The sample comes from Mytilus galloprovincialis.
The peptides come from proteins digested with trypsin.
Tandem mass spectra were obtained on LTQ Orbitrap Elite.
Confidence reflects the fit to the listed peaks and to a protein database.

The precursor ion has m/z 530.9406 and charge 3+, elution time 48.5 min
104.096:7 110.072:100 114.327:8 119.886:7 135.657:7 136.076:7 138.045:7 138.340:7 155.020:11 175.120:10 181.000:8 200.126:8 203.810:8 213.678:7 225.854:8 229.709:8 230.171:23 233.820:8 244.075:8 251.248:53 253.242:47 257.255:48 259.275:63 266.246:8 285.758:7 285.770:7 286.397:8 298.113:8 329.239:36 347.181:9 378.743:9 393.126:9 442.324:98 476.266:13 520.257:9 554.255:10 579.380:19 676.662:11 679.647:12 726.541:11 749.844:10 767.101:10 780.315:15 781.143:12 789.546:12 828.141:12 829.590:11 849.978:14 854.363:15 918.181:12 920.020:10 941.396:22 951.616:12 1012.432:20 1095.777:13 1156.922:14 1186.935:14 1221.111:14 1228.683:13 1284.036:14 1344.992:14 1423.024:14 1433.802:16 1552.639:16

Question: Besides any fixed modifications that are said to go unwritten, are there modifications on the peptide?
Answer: Affirmative: a TMT 6/10/11-plex tag on the N-terminus.

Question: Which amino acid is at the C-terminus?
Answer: Arginine (R).

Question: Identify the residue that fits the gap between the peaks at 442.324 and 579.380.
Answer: The distance between the peaks is 137.056, which fits the residue mass of histidine (H), 137.059.

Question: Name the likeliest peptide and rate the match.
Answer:
#1 (tmt)-VIHASGQDESYR	very high

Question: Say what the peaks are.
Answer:
| m/z | ion |
|---|---|
| 110.072 | imm. H |
| 136.076 | imm. Y |
| 175.120 | y1 |
| 230.171 | whole tag |
| 329.239 | b1 |
| 442.324 | b2 |
| 554.255 | y4 |
| 579.380 | b3 |
| 780.315 | y6-NH3 |
| 854.363 | y7 |
| 941.396 | y8 |
| 1012.432 | y9 |

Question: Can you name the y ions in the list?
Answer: y1, y4, y7, y8 and y9.

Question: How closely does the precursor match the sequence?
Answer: The calculated m/z comes out at 530.9406, for an error of -0.1 ppm.